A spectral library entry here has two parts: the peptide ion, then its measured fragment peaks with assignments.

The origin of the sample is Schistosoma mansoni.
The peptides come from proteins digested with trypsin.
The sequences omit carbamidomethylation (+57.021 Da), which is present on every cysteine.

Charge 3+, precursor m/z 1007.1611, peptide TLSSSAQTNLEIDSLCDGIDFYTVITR
(207.113, 5)
(215.138, 20) b2
(216.098, 8) int. TN
(219.149, 5)
(224.100, 5)
(224.144, 6)
(225.122, 5) int. LE-H2O
(229.117, 8) int. ID
(233.131, 12)
(233.165, 6)
(241.081, 7)
(243.134, 11) int. LE
(244.130, 5)
(259.139, 5) y2-NH3
(261.159, 7)
(276.065, 6) int. CD
(276.164, 13) y2
(283.142, 12)
(288.200, 6)
(298.139, 20)
(303.357, 5)
(333.087, 6) int. CDG
(340.149, 7)
(355.122, 10)
(357.179, 6) int. NLE
(389.204, 7) b4
(389.249, 34) y3
(433.607, 6)
(485.007, 6)
(486.265, 6)
(488.318, 15) y4
(509.196, 7)
(519.171, 11)
(547.598, 7)
(589.367, 28) y5
(640.326, 7)
(722.896, 8)
(752.421, 19) y6
(789.371, 10)
(805.417, 8)
(847.414, 10)
(899.498, 100) y7
(959.495, 10)
(1004.510, 11)
(1014.524, 95) y8
(1127.609, 12) y9
(1184.625, 76) y10
(1212.592, 10)
(1299.652, 63) y11
(1373.664, 12)
(1388.746, 18)
(1398.610, 13)
(1459.691, 80) y12
(1679.523, 15)
(2984.981, 17)
Chance of being right: 99%

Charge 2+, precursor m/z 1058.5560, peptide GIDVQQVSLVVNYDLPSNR
(146.092, 1)
(171.113, 6) b2
(175.119, 5) y1
(187.108, 8) int. VS
(215.102, 4) int. DV
(228.134, 5) int. VQ
(239.113, 2)
(240.098, 3)
(257.124, 7) int. QQ
(272.136, 1) y2-NH3
(286.140, 23) b3
(289.162, 1) y2
(299.171, 1)
(311.172, 2)
(338.181, 1)
(339.166, 5)
(340.188, 2)
(343.161, 4) int. DVQ
(356.192, 5) int. VQQ
(357.214, 6) a4
(385.208, 8) b4
(396.188, 2)
(397.173, 2)
(400.183, 1)
(408.189, 2)
(411.225, 1)
(413.215, 2)
(414.199, 1)
(451.219, 2)
(456.219, 8) y4-NH3
(468.245, 1)
(471.219, 4) int. DVQQ
(473.247, 48) y4
(484.278, 2)
(487.166, 1)
(495.256, 2) b5-H2O
(496.242, 2) b5-NH3
(513.267, 5) b5
(521.271, 2)
(528.240, 1)
(567.314, 3)
(569.306, 2) y5-NH3
(570.287, 4)
(586.238, 1)
(586.330, 56) y5
(595.309, 1)
(623.315, 2) b6-H2O
(624.303, 3) b6-NH3
(641.325, 4) b6
(669.305, 2)
(695.374, 2)
(701.358, 7) y6
(712.399, 1) a7
(722.384, 2) b7-H2O
(740.390, 4) b7
(752.393, 1)
(785.331, 3)
(827.424, 3) b8
(864.417, 9) y7
(897.414, 1)
(922.495, 3) b9-H2O
(961.436, 3) y8-NH3
(967.395, 1)
(978.463, 28) y8
(1021.559, 1) b10-H2O
(1077.533, 52) y9
(1176.599, 42) y10
(1189.637, 1)
(1289.685, 20) y11
(1291.673, 1)
(1359.697, 5) y12-NH3
(1376.716, 100) y12
(1475.786, 38) y13
(1586.821, 8) y14-NH3
(1592.969, 2)
(1603.842, 25) y14
(1605.835, 3)
(1714.880, 5) y15-NH3
(1731.903, 7) y15
(1733.887, 1)
Chance of being right: 99%

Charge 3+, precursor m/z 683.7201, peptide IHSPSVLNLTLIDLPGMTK
(146.716, 2)
(147.113, 4) y1
(155.081, 8) int. PG
(157.097, 2)
(157.134, 3)
(166.061, 6)
(167.082, 2)
(169.134, 2)
(170.639, 2)
(175.119, 5)
(187.144, 9) int. LT-CO
(188.518, 2)
(197.129, 3) int. LT-H2O
(198.217, 20)
(199.180, 30) int. LI-CO
(200.139, 4) int. LN-CO
(201.124, 3)
(215.140, 6) int. LT
(223.155, 2) a2
(225.098, 5) int. HS
(227.175, 43) int. LI
(228.134, 6) int. LN
(230.149, 3) y2-H2O
(235.118, 4)
(248.161, 8) y2
(251.151, 18) b2
(286.122, 5) int. PGM
(293.160, 2)
(306.585, 2)
(311.172, 10) b6++
(326.245, 16)
(338.181, 10) b3
(342.203, 4) int. LID
(359.029, 2)
(359.174, 3)
(369.161, 4)
(379.200, 4) y3
(379.231, 3)
(396.975, 5)
(397.004, 12)
(397.044, 6)
(397.244, 3) int. PSVL
(429.089, 2)
(436.226, 3) y4
(515.268, 5) y5-H2O
(533.275, 100) y5
(549.316, 5)
(603.326, 23) b6-H2O
(621.336, 17) b6
(646.360, 36) y6
(677.374, 15)
(716.410, 9) b7-H2O
(734.418, 14) b7
(761.385, 48) y7
(848.462, 41) b8
(874.471, 43) y8
(876.467, 5)
(911.483, 85)
(940.792, 4)
(961.547, 6) b9
(987.555, 23) y9
(1042.527, 22)
(1044.581, 27) b10-H2O
(1050.209, 4)
(1081.711, 5)
(1088.598, 10) y10
(1141.593, 40)
(1162.342, 5)
(1175.666, 6)
(1469.418, 7)
(1472.576, 5)
(1587.784, 8)
(1587.998, 34)
(1588.396, 7)
Chance of being right: 99%

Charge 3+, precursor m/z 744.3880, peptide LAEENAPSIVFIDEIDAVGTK
(157.097, 3) int. VG
(157.134, 4) a2
(167.081, 3) int. PS-H2O
(175.119, 2)
(183.113, 3) int. SI-H2O
(185.093, 2) int. PS
(185.128, 10) b2
(197.128, 3)
(201.087, 4) int. AE
(201.124, 4) int. SI
(217.082, 3) int. DE-CO
(219.150, 4) int. VF-CO
(229.119, 6) int. ID
(233.165, 16) int. FI-CO
(241.082, 2) int. EE-H2O
(242.149, 2)
(243.110, 2)
(243.134, 3) int. EI
(245.078, 12) int. DE
(247.145, 2) int. VF
(248.161, 3) y2
(259.093, 2) int. EE
(260.107, 3)
(261.160, 6) int. FI
(269.161, 2)
(280.167, 5) int. PSI-H2O
(298.176, 3) int. PSI
(300.155, 3) int. IDA
(305.182, 31) y3
(314.171, 3) b3
(315.130, 2) int. ENA
(340.150, 2) int. IDE-H2O
(355.127, 2)
(358.162, 9) int. IDE
(376.187, 6) int. FID
(382.211, 2)
(386.241, 2) y4-H2O
(394.863, 8)
(397.244, 6) int. PSIV
(401.166, 2)
(404.251, 20) y4
(411.188, 2)
(426.162, 4)
(428.707, 2)
(429.198, 2) int. EIDA
(431.141, 3)
(444.174, 3) int. AEEN
(446.903, 2)
(466.231, 2)
(470.793, 2)
(473.188, 5) int. DEID
(475.287, 25) y5
(505.229, 3) int. FIDE
(510.233, 2)
(515.211, 7)
(515.598, 2)
(544.226, 14)
(544.312, 2) int. PSIVF
(572.301, 4) y6-H2O
(583.272, 4)
(590.316, 28) y6
(595.188, 2)
(603.309, 3)
(611.268, 17) b6-NH3
(628.293, 32) b6
(638.514, 2)
(643.291, 4)
(653.117, 2)
(703.398, 26) y7
(723.326, 2)
(732.343, 3)
(741.418, 5)
(777.345, 4)
(794.365, 20) b8-H2O
(796.435, 2)
(812.380, 15) b8
(812.453, 10)
(814.438, 4) y8-H2O
(832.443, 24) y8
(861.392, 6)
(907.453, 10) b9-H2O
(908.445, 5)
(911.451, 3)
(925.463, 29) b9
(929.457, 11) y9-H2O
(943.491, 3)
(947.467, 100) y9
(1024.528, 18) b10
(1041.091, 2)
(1060.549, 52) y10
(1171.597, 5) b11
(1207.620, 38) y11
(1306.687, 4) y12
(1579.440, 26)
(1579.737, 3)
(1705.421, 3)
(1861.126, 4)
(2120.227, 5)
(2220.403, 4)
(2273.530, 4)
Chance of being right: 99%